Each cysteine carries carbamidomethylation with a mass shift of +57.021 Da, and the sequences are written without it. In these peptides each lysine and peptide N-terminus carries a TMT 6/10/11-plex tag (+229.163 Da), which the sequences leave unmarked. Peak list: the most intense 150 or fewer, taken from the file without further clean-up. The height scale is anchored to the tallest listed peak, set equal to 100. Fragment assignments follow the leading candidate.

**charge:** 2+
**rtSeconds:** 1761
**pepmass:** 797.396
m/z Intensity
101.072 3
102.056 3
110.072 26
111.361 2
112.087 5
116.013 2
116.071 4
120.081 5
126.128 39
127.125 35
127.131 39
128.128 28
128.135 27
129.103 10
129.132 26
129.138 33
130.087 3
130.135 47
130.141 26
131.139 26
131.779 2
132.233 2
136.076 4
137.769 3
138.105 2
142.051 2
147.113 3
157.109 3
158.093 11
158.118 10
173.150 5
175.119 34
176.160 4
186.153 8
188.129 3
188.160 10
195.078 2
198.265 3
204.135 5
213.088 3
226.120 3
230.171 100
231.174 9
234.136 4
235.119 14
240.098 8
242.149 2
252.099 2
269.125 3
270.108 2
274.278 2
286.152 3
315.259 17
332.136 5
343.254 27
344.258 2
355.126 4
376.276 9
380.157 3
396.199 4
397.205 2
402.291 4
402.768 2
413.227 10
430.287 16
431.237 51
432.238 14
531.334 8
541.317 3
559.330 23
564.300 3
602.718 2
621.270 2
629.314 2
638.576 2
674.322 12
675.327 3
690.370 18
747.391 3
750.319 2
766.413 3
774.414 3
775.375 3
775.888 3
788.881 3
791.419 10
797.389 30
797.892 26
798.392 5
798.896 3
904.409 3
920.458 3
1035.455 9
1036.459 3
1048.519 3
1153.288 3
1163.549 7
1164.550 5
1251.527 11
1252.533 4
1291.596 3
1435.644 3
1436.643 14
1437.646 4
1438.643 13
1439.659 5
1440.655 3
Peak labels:
- 101.072: immonium Q
- 102.056: immonium E
- 112.087: immonium R-NH3
- 126.128: tag reporter
- 127.125: tag reporter
- 127.131: tag reporter
- 128.128: tag reporter
- 128.135: tag reporter
- 129.132: tag reporter
- 129.138: tag reporter
- 130.135: tag reporter
- 130.141: tag reporter
- 131.139: tag reporter
- 157.109: y1-H2O
- 158.093: y1-NH3
- 175.119: y1
- 230.171: intact tag
- 231.174: intact tag isotope
- 286.152: y2-NH3
- 315.259: a1
- 343.254: b1
- 344.258: b1 isotope
- 402.291: a2
- 413.227: y3-H2O
- 430.287: b2
- 431.237: y3
- 432.238: y3 isotope
- 531.334: a3
- 541.317: b3-H2O
- 559.330: b3
- 674.322: y5
- 675.327: y5 isotope
- 690.370: b4
- 788.881: prec-NH3++
- 791.419: b5
- 797.389: prec++
- 797.892: prec++ isotope
- 798.392: prec++ 2nd isotope
- 798.896: prec++ 3rd isotope
- 904.409: y7
- 920.458: b6
- 1035.455: y8
- 1036.459: y8 isotope
- 1048.519: b7
- 1163.549: b8
- 1164.550: b8 isotope
- 1251.527: y10
- 1252.533: y10 isotope
- 1291.596: b9
Best candidate: LSEMTEQDQQR 0.99
Modified residues: only the fixed ones
Theoretical neutral mass: 1592.7667 Da
Cleavages seen: 10 of 10
Source protein: Creatine kinase S-type, mitochondrial (Ckmt2, Q6P8J7)

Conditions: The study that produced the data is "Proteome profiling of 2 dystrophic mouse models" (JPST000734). Species: Mus musculus. Digestion was done with trypsin. How were the spectra acquired? On Q Exactive, using HCD.